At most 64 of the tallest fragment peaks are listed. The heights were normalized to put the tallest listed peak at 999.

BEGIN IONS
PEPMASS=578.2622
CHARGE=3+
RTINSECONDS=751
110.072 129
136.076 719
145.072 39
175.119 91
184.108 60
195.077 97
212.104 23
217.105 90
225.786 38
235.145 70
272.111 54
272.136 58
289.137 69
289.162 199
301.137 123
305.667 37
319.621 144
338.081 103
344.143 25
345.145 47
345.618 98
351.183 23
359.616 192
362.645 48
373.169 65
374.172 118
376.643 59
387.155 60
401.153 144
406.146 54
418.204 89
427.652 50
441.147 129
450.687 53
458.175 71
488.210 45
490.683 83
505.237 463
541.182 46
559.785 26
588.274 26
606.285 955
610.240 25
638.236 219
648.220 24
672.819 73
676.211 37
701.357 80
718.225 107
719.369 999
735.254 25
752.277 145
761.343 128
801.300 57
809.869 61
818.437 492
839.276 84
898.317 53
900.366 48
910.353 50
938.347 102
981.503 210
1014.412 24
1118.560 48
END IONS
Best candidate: NPC(+57.02)QDHYVLTSENR - 0.99
Precursor error: +0.7 ppm
Cleavages seen: 11 of 13
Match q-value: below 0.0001
Source protein: EGF-containing fibulin-like extracellular matrix protein 1 (Efemp1, Q8BPB5)
Organism: Mus musculus
Residues whose order the peaks leave open: C3-D5
Assignments:
719.369,y(6)
606.285,y(5)
136.076,immonium Y
818.437,y(7)
505.237,y(4)
638.236,internal PC(+57.02)QDH
981.503,y(8)
289.162,y(2)
752.277,b(6)
110.072,immonium H
761.343,y(12)²⁺
195.077,b(2)-NH3
175.119,y(1)
418.204,y(3)
701.357,y(6)-H2O
672.819,y(11)-NH3²⁺
458.175,b(7)²⁺
809.869,y(13)²⁺
184.108,a(2)
376.643,b(6)²⁺
272.136,y(2)-NH3
801.300,internal PC(+57.02)QDHY
898.317,b(7)-NH3
1118.560,y(9)
541.182,internal C(+57.02)QDH
488.210,y(4)-NH3
588.274,y(5)-H2O
559.785,y(9)²⁺
735.254,b(6)-NH3
344.143,a(3)
1014.412,b(8)
351.183,y(6)-H2O²⁺
212.104,b(2)

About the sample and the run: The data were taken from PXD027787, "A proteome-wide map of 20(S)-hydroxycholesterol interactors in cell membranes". Species sampled: Mus musculus. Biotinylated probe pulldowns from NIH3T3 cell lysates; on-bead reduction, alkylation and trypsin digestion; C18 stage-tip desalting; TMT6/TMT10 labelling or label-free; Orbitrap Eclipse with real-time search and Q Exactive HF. Sample conditions: strain: NIH3T3; material: cell lysate; extract: biotinylated 20(S)-hydroxycholesterol probe pulldown. The proteins had been digested by trypsin. Fragmentation: HCD.